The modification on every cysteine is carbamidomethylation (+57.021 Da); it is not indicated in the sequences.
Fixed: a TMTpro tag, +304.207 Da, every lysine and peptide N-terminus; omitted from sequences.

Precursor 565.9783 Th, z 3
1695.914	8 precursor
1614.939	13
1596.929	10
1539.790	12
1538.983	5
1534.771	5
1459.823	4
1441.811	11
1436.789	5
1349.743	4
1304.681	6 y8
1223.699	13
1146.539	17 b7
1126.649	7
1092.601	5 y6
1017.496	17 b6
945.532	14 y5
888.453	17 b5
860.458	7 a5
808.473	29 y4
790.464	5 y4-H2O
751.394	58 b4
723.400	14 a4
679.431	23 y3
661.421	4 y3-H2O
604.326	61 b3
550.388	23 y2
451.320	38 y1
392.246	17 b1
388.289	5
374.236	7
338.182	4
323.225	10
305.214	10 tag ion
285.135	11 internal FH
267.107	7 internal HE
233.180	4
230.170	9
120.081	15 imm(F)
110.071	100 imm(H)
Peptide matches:
1. SPDFHEEVK (0.99)
Modifications: only the fixed ones; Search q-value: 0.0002; Order not shown by the fragments: P2-D3

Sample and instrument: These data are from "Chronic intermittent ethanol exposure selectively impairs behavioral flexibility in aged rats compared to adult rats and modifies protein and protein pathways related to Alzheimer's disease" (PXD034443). The sample was obtained from Rattus norvegicus. Experimental condition: material: hippocampus; time: young adult (8 weeks old at start); tmt mix: ethanol gavage and water gavage rats; fraction: 16. The proteins underwent trypsin digestion. Data acquired on Q Exactive HF.